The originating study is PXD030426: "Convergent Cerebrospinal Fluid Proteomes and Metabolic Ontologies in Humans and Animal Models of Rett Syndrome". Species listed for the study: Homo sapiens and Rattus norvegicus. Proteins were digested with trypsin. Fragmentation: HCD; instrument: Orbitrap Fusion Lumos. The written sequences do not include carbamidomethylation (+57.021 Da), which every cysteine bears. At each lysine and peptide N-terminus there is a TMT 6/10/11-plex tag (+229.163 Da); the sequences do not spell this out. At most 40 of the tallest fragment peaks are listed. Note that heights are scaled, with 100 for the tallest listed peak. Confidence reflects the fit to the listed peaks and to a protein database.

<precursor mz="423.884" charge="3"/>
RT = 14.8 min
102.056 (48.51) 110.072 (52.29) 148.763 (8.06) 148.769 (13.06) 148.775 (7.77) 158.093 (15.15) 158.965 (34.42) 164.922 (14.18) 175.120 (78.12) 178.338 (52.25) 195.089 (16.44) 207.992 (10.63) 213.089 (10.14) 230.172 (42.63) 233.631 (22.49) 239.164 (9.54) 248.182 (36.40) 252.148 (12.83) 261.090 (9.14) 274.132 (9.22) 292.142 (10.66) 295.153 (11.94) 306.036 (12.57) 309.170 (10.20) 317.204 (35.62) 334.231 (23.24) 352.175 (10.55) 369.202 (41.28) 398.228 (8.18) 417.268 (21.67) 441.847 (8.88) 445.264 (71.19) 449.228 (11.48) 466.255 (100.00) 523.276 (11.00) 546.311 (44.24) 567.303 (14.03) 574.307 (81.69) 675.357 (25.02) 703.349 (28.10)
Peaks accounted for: immonium E (102.056) | immonium H (110.072) | y1-NH3 (158.093) | y1 (175.120) | GH internal (195.089) | whole tag (230.172) | y4++ (233.631) | PGH internal (292.142) | y2-NH3 (295.153) | b1 (317.204) | y3-NH3 (352.175) | y3 (369.202) | a2 (417.268) | b2 (445.264) | y4-NH3 (449.228) | y4 (466.255) | a3 (546.311) | y5 (567.303) | b3 (574.307) | a4 (675.357) | b4 (703.349)
Call: SQEETPGHR
Confidence: 99%
Modified residues: only the fixed ones; Matched intensity: 72%; Organism: Homo sapiens; Residues the ladder does not order: G7-H8